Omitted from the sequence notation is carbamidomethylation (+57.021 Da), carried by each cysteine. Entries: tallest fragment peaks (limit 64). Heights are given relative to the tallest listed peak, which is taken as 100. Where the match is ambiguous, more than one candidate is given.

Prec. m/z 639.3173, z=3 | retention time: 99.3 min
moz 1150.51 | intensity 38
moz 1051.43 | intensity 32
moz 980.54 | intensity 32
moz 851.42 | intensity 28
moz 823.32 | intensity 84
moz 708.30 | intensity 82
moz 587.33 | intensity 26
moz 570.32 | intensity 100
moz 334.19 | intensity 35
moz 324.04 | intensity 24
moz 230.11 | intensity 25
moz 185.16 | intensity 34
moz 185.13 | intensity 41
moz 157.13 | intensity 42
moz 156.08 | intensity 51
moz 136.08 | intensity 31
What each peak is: y6 at 708.30; y7 +D at 823.32; y9 +DL at 1051.43; y10 +V at 1150.51; b5 at 570.32; b6^2 +P at 334.19; b9 +VVD at 980.54
ID: IKVDNPVVDLDGDEMTR [probable]
Chemical formula: C80H134N22O30S | Monoisotopic mass: 1914.9357 Da | Precursor mass error: -2.9 ppm | Explained intensity: 57% | Cleavages seen: 7 of 16 | Organism: Caenorhabditis elegans | Neutral mass: 1914.930 Da

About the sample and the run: Sample: Caenorhabditis elegans. Recorded for this sample: material: whole animals, neuronal proteins labelled by TurboID; genotype: pan-neuronal pkc-1(A160E) gain of function; pan-neuronal TurboID; time: young adult; extract: streptavidin-enriched proteins, total peptides. Protease used: trypsin. Spectra were recorded on Q Exactive HF using HCD fragmentation.